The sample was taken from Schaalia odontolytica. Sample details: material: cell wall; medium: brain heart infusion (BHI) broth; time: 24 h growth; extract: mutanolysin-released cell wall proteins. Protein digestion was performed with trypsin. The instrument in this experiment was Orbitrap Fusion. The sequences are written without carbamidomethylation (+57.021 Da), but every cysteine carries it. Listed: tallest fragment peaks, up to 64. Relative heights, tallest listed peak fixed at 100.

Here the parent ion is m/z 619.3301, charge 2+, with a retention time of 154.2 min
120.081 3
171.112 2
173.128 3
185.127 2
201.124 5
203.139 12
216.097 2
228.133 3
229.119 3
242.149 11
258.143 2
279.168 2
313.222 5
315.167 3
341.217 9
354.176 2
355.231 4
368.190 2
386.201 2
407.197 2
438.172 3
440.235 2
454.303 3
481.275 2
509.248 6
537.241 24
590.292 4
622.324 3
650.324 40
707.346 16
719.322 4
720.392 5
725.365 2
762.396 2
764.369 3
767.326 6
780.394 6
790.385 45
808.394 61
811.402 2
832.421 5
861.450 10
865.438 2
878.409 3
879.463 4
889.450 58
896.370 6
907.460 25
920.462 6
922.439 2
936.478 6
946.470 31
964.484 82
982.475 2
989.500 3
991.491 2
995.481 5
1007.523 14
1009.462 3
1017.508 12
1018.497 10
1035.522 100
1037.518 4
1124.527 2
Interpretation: HDANVIGTVGAIA (prob. 0.99)
Modifications: none; Molecular formula: C53H88N16O18; Intensity explained: 83%; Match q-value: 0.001; Termini: one end was not made by the enzyme
Fragment annotation: 171.112 int. IG; 173.128 int. TV-CO; 185.127 y2-H2O; 201.124 int. TV; 203.139 y2; 228.133 int. VGA; 242.149 int. GAI; 258.143 int. GTV; 315.167 int. GTVG; 341.217 int. VGAI; 354.176 b7++; 438.172 b4; 509.248 a5; 537.241 b5; 650.324 b6; 707.346 b7; 780.394 a8; 790.385 b8-H2O; 808.394 b8; 879.463 a9; 889.450 b9-H2O; 907.460 b9; 946.470 b10-H2O; 964.484 b10; 1007.523 a11; 1017.508 b11-H2O; 1018.497 b11-NH3; 1035.522 b11